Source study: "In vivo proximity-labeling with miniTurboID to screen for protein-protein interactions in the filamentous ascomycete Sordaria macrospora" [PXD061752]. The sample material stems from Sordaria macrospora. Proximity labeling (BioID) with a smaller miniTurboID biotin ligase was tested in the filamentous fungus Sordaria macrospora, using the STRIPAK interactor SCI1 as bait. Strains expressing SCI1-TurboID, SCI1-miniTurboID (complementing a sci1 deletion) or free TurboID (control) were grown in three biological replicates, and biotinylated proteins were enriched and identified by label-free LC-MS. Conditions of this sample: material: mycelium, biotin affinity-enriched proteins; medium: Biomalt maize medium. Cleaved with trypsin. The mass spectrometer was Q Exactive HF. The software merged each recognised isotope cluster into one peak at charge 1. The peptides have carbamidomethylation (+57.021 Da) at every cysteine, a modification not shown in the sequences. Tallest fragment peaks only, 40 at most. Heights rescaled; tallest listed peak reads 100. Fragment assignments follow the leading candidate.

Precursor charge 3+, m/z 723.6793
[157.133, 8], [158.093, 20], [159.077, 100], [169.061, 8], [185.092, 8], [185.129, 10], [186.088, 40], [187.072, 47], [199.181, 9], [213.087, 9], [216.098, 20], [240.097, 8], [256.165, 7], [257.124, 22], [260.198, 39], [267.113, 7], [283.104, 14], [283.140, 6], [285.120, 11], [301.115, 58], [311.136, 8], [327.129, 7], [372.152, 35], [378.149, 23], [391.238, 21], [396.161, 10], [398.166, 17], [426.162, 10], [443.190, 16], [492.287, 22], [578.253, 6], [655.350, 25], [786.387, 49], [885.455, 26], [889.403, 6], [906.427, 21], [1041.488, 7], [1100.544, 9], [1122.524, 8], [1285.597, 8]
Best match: not identified